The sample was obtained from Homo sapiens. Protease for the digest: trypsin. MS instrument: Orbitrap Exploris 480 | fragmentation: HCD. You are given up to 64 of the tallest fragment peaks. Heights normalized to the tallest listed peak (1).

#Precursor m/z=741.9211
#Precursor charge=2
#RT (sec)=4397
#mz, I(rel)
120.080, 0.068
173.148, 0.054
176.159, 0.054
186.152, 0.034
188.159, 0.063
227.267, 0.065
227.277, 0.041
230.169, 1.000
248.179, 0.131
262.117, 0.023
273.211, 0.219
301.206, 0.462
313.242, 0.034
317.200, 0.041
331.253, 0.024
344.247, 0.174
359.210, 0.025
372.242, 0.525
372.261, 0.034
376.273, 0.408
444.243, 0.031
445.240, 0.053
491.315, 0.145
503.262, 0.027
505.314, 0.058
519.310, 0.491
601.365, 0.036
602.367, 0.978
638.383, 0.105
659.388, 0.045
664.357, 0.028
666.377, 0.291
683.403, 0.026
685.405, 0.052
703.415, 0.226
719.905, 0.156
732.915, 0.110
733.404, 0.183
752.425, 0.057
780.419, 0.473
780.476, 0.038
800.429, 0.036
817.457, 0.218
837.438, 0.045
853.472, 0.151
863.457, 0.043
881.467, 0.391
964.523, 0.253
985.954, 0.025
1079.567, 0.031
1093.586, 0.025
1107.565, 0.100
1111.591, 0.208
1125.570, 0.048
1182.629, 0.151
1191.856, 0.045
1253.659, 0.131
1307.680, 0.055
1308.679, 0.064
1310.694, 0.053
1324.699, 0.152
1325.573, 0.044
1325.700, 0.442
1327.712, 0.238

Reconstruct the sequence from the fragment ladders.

The precursor m/z of 741.9211 at charge 2+ translates to a neutral mass of 1481.828 Da.

Series: y; read from: C-terminus; start: water plus a proton (19.018):
y1 376.273: +357.255 = K(+229.16)
y2 505.314: +129.041 = E
y3 602.367: +97.053 = P
y4 703.415: +101.048 = T
y5 817.457: +114.042 = N
y6 964.523: +147.066 = F
y7 1111.591: +147.068 = F
y8 1182.629: +71.038 = A
Delta (MH+ - last y): 300.21 = A with the terminal +229.16

b series, read from the N-terminus, beginning at a proton (1.007):
b1 301.206: +300.199 = A with the terminal +229.16
b2 372.242: +71.036 = A
b3 519.310: +147.068 = F
b4 666.377: +147.067 = F
b5 780.419: +114.042 = N
b6 881.467: +101.048 = T
b8 1107.565: +226.098 = perhaps E + P (order unknown)
Delta mass, final b ion to full peptide (MH+ minus water): 357.26 = K(+229.16)

Match: (+229.16)-AAFFNTPEK(+229.16), calculated mass 1481.828 Da.

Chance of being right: 99%
Assignments: 376.27 [y1] | 505.31 [y2] | 602.37 [y3] | 703.42 [y4] | 817.46 [y5] | 964.52 [y6] | 1111.59 [y7] | 1182.63 [y8] | 301.21 [b1] | 372.24 [b2] | 519.31 [b3] | 666.38 [b4] | 780.42 [b5] | 881.47 [b6] | 1107.57 [b8] | 685.41 [y4-H2O] | 800.43 [y5-NH3] | 1093.59 [y7-H2O] | 863.46 [b6-H2O] | 273.21 [a1] | 344.25 [a2] | 491.32 [a3] | 638.38 [a4] | 752.43 [a5] | 853.47 [a6] | 1079.57 [a8] | 732.92 [parent-H2O^2] | 733.40 [parent-NH3^2] | 262.12 [int. FN] | 120.08 [imm F] | 230.17 [whole tag]